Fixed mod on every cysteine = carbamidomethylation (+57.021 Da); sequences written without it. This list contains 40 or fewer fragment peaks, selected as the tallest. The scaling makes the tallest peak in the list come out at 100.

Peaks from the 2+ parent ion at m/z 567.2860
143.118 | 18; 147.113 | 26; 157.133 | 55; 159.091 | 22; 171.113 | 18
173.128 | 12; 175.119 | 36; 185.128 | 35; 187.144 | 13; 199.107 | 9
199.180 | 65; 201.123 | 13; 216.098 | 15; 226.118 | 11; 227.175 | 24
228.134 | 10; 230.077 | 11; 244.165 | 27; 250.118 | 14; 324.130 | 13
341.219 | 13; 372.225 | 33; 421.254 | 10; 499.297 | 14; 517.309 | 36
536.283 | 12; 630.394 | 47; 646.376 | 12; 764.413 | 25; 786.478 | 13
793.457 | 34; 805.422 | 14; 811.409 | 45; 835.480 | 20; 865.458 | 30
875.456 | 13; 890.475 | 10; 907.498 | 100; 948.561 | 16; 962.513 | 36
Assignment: NDVDALMSLR
Match confidence: 40%
Fragment ions:
| m/z | ion |
|---|---|
| 175.119 | y1 |
| 805.422 | y7 |
| 230.077 | b2 |

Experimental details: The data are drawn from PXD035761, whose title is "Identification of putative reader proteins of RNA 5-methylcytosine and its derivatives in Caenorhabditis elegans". The sample was obtained from Caenorhabditis elegans. Sample conditions: material: whole worm lysate, RNA bait pulldown; time: gravid adult; medium: NGM plates with E. coli HB101. The protease used was trypsin. Mass spectrometer used: Q Exactive. The software merged each recognised isotope cluster into one peak at charge 1.